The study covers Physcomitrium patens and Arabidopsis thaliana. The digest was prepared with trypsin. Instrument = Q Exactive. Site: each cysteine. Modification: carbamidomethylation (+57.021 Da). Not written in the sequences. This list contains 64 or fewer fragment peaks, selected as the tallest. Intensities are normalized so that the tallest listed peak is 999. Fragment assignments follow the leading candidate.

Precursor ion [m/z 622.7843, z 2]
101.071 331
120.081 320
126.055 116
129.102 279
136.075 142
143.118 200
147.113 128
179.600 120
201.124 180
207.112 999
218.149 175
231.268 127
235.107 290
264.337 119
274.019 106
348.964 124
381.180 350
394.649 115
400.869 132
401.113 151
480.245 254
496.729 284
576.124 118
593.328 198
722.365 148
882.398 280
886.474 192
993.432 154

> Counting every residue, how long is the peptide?
10 residues in total.

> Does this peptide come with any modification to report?
Yes. The peptide carries the following: oxidation on M8.

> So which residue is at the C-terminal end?
Lysine, K.

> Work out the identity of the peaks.
147.11 = y1+ | 381.18 = y3+ | 480.25 = y4+ | 593.33 = y5+ | 722.37 = y6+ | 882.40 = y7+ | 235.11 = b2+ | 129.10 = y1-H2O+ | 496.73 = y8-H2O++ | 993.43 = b8-H2O+ | 207.11 = a2+ | 101.07 = Q immonium | 120.08 = F immonium

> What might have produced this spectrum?
* SFQCELVM[+15.9949]SK (0.99)

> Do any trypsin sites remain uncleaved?
Missed cleavages: none.

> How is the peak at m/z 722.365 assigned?
The peak at m/z 722.365 is assigned to y6+, which represents the last 6 residues (ELVMSK), charge 1+.

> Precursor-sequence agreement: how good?
The calculated m/z is 622.7861, so the error is -2.9 ppm.

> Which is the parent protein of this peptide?
Ribulose bisphosphate carboxylase/oxygenase activase, chloroplastic (LOC112290569, A9RES5, Physcomitrium patens), residues 171 to 180; number of other genes with the same peptide: 2.